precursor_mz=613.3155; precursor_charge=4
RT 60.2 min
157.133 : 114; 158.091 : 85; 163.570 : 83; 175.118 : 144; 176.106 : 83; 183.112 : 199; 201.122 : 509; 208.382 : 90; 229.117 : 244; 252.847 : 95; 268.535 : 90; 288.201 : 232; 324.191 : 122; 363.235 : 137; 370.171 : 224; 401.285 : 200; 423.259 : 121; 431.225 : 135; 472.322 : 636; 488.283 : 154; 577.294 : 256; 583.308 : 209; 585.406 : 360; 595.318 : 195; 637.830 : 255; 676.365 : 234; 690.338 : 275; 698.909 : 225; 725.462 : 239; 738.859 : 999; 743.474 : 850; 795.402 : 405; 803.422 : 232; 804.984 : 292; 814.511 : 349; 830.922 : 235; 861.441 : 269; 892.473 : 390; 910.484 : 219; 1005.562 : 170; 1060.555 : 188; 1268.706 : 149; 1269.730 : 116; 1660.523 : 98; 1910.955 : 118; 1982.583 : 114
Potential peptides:
- KVADYVNALSDDVEKLSDAELR | 0.99
PTMs: none | Formula: C105H172N28O39 | Monoisotopic mass: 2449.2336 Da | Cleavages seen: 12 of 21 | Protein match: Protein translocase subunit SecA 1 (secA1, P71533) | Location: 19-40 | Species: Mycolicibacterium smegmatis
Peak identities: 158.091 -> y1-NH3 | 175.118 -> y1 | 288.201 -> y2 | 431.225 -> b8++ | 488.283 -> y4 | 577.294 -> b5 | 637.830 -> y11++ | 676.365 -> b6 | 690.338 -> y6 | 738.859 -> y13++ | 795.402 -> y14++ | 803.422 -> y7 | 830.922 -> y15++ | 861.441 -> b8 | 1060.555 -> y9
Probably co-isolated: EVLVKPEDLAGTLALIR, charge 3, m/z 613.03; its peaks: 229.117 -> b2 | 401.285 -> y3 | 472.322 -> y4 | 585.406 -> y5 | 743.474 -> y7 | 814.511 -> y8 | 910.484 -> b8

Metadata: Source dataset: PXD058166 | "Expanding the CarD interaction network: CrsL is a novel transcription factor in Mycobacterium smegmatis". Biological source: Mycolicibacterium smegmatis. Experimental condition: material: cells; genotype: ApeB-FLAG; treatment: anhydrotetracycline induction; dose: 10 ng/mL anhydrotetracycline; time: stationary phase (24 h); medium: Middlebrook 7H9 with 0.2% glycerol and 0.05% Tween 80; extract: anti-FLAG immunoprecipitation eluate. Enzyme: trypsin. The measurements used Orbitrap Fusion Lumos as the mass spectrometer and HCD for fragmentation.